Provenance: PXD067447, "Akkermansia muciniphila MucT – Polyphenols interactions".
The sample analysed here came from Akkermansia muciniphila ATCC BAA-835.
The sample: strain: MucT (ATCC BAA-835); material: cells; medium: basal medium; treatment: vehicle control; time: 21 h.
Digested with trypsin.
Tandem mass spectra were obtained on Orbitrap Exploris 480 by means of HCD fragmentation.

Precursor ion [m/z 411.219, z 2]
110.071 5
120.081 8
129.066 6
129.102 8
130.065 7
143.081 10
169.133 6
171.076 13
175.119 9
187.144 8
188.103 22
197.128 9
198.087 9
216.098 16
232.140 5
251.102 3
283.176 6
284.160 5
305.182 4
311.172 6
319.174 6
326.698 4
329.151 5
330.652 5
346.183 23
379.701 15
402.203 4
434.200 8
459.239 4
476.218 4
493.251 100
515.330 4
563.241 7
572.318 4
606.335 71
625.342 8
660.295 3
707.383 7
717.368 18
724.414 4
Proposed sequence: NTLFNGR, probability 99%
Molecular formula: C35H56N12O11 | Intensity explained: 59% | Backbone bonds with an ion: 6 of 6 | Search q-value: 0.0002 | Protein's organism: Akkermansia muciniphila | Order not shown by the fragments: none
Explained peaks:
ion	m/z
y4	493.25
y5	606.34
y3	346.18
a2	188.10
b2	216.10
y1	175.12
b2-H2O	198.09
imm. F	120.08
y6	707.38
b3-H2O	311.17
y2	232.14
Likely also present: SWKGIPEDGSR, 3+, precursor 411.21. Ions: y3 319.17, y4 434.20, y5 563.24, b5 572.32, y6 660.30